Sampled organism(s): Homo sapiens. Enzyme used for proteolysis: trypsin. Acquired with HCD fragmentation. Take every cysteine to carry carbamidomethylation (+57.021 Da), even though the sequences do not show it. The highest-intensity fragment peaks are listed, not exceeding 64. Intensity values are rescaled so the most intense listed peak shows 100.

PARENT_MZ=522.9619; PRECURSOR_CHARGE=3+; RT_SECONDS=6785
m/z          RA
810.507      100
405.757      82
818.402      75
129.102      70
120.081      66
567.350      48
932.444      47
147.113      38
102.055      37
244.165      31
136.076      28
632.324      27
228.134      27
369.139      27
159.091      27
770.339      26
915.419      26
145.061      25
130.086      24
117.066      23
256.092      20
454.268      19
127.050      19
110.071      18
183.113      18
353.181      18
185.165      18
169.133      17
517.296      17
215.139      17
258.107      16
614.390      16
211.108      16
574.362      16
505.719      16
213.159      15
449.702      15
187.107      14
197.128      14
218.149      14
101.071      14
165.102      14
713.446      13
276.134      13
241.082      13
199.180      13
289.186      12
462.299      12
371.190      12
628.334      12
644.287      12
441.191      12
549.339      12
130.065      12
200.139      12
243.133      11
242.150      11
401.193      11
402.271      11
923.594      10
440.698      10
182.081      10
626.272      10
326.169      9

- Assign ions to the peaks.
  147.11,y1 +K
244.17,y2 +P
614.39,y5 +EKL
810.51,y7 +PV
405.76,y7²⁺
923.59,y8 +L
462.30,y8²⁺
145.06,b2 +GS
644.29,b6
129.10,y1-H2O
130.09,y1-NH3
574.36,y10-NH3²⁺
127.05,b2-H2O
256.09,b3-H2O
626.27,b6-H2O
117.07,a2
326.17,PVE internal
353.18,EQL-H2O internal
371.19,EQL internal
454.27,PVEK internal
567.35,PVEKL internal
101.07,imm. Q
102.06,imm. E

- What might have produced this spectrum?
  GSEEQLLPVEKLPK - 99%